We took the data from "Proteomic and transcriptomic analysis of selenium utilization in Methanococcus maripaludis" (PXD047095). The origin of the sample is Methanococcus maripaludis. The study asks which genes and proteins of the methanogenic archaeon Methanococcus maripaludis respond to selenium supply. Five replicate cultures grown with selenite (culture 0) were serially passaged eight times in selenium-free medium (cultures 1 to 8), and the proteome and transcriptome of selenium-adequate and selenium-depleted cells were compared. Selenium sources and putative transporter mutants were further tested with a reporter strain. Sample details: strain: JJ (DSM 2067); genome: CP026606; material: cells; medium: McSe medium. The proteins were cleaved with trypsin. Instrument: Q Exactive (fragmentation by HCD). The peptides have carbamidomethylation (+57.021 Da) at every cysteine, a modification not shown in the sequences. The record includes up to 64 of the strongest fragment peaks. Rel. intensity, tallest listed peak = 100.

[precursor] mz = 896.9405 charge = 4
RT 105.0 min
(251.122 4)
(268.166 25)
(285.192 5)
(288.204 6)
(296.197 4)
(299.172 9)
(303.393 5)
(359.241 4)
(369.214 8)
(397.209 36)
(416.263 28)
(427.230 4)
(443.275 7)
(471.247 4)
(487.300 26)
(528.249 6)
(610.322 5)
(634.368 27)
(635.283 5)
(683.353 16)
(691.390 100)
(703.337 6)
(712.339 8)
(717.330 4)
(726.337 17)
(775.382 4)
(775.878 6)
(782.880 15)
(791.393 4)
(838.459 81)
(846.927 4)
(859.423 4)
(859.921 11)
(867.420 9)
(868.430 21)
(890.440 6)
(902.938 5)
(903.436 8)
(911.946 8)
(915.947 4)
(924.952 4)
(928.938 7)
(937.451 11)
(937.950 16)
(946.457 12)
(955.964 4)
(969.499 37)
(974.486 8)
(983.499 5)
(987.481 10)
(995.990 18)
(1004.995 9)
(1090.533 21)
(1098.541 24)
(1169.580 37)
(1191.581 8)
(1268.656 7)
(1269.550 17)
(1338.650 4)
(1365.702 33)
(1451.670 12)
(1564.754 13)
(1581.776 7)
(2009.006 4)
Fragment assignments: 288.204 y2 +IR | 359.241 y3 +A | 416.263 y4 +G | 487.300 y5 +A | 634.368 y6 +F | 691.390 y7 +G | 838.459 y8 +F | 969.499 y9 +M | 1098.541 y10 +E | 1169.580 y11 +A | 1268.656 y12 +V | 1365.702 y13 +P | 683.353 y13^2 | 1564.754 y29^2 | 528.249 b9-H2O^2 | 268.166 int(PVA) | 296.197 int(VPV) | 397.209 int(PVAE) | 471.247 int(Q[+0.9840]ILD)
Potential peptides:
#1 R[+0.9840]GQ[+0.9840]ILDMEQEGDMSIIKSSVPVAEMFGFAGAIR 25%
#2 RGQ[+0.9840]ILDMEQ[+0.9840]EGDMSIIKSSVPVAEMFGFAGAIR 15%
#3 RGQ[+0.9840]ILDMEQEGDMSIIKSSVPVAEMFGFAGAIR via the M+1 peak 15%
#4 RGQILDMEQ[+0.9840]EGDMSIIKSSVPVAEMFGFAGAIR via the M+1 peak 10%
#5 another sequence or form 35%